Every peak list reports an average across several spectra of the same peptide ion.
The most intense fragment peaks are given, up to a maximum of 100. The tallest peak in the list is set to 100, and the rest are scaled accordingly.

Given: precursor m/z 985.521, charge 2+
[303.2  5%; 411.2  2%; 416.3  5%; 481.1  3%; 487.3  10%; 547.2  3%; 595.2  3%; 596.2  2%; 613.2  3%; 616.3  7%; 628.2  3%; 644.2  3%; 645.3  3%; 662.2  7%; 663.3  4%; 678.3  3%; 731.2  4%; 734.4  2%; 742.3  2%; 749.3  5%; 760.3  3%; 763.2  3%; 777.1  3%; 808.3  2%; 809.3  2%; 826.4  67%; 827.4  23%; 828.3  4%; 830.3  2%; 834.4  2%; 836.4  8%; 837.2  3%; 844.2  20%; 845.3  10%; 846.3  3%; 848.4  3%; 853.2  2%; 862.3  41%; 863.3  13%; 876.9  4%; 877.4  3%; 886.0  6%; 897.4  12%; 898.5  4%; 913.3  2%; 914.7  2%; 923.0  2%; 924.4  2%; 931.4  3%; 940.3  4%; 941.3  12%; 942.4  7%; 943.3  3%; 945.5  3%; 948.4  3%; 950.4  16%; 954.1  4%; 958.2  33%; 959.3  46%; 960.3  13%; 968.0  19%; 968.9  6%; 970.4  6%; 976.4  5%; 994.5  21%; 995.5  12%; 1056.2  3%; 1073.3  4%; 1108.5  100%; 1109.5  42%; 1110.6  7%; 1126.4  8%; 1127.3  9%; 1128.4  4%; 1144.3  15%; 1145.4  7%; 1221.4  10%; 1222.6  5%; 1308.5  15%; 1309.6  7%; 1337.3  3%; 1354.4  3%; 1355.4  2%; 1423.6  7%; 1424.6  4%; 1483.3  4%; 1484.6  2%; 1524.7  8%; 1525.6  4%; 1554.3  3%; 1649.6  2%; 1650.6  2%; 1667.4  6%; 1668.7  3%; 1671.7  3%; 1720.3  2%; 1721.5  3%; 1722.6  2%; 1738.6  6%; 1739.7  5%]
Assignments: y3+ (303.2) | y4+ (416.3) | y5+ (487.3) | y6+ (616.3) | y8+ (826.4) | y9+ (897.4) | y10+ (994.5) | y11+ (1108.5) | y12+ (1221.4) | y13+ (1308.5) | y14+ (1423.6) | y15+ (1524.7) | y16+ (1671.7) | y16++ (836.4) | y18++ (950.4) | b5+ (547.2) | b6+ (662.2) | b7+ (749.3) | b8+ (862.3) | b11+ (1144.3) | y8-H2O+ (808.3) | y8-NH3+ (809.3) | b6-H2O+ (644.2) | b7-H2O+ (731.2) | b8-H2O+ (844.2) | b9-NH3+ (959.3) | b11-H2O+ (1126.4) | b11-NH3+ (1127.3) | a8+ (834.4) | a9+ (948.4) | b6+ iso1 (663.3) | y8+ iso1 (827.4) | b8+ iso1 (863.3) | y9+ iso1 (898.5) | b9-NH3+ iso1 (960.3) | y10+ iso1 (995.5) | y11+ iso1 (1109.5) | b11-NH3+ iso1 (1128.4) | b11+ iso1 (1145.4) | y12+ iso1 (1222.6) | y13+ iso1 (1309.6) | y14+ iso1 (1424.6) | y15+ iso1 (1525.6)
Best match: AQVFTDSLNPAPLEALAGR [0.99]
Modified residues: none | Monoisotopic mass: 1969.0269 Da | Intensity explained: 70% | Bonds covered: 14 of 18 | Taxon: Escherichia coli

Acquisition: Sample from Escherichia coli. Ion dissociation was performed by CID. The fragment scans are low resolution (about ±0.5 m/z).